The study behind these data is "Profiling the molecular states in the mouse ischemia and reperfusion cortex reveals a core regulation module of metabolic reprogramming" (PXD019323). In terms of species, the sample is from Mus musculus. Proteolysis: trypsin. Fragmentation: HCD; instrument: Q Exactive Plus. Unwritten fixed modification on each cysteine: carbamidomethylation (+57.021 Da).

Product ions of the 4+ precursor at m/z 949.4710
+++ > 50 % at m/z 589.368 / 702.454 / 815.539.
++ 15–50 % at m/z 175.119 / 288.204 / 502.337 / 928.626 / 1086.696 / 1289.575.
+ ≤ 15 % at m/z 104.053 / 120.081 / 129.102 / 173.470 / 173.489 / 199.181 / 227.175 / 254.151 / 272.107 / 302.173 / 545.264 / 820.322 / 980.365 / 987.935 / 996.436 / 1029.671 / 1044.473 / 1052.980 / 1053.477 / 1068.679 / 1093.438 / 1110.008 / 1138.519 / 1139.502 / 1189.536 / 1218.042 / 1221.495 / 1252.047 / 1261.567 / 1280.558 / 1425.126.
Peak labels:
mz,ion
175.119,y_1 +R
288.204,y_2 +I
502.337,y_3 +K[hydroxyisobutyryl]
589.368,y_4 +S
702.454,y_5 +I
815.539,y_6 +L
928.626,y_7 +L
1029.671,y_8 +T
1086.696,y_9 +G
545.264,b_5
820.322,b_7 +CD
1093.438,b_9 +CL
1221.495,b_10 +Q
996.436,b_17++
1052.980,b_18++ +L
1110.008,b_20++ +GG
1138.519,b_21++ +G
1289.575,b_25++
1068.679,y_9-H2O
987.935,b_17-NH3++
1044.473,b_18-NH3++
1252.047,b_24-H2O++
1280.558,b_25-H2O++
1425.126,b_28-H2O++
199.181,internal LL-CO
227.175,internal LL
302.173,internal SK[hydroxyisobutyryl]
104.053,Imm-M
120.081,Imm-F
1053.477,b_18++ isotope
Ranking: {"KEAESCDCLQGFQLTHSLGGGTGSGMGTLLISK[hydroxyisobutyryl]IR": "90%"}
Molecular formula: C159H264N46O55S3; Calculated monoisotopic mass: 3793.8437 Da; Share of listed intensity explained: 90%; Cleavages seen: 18 of 34; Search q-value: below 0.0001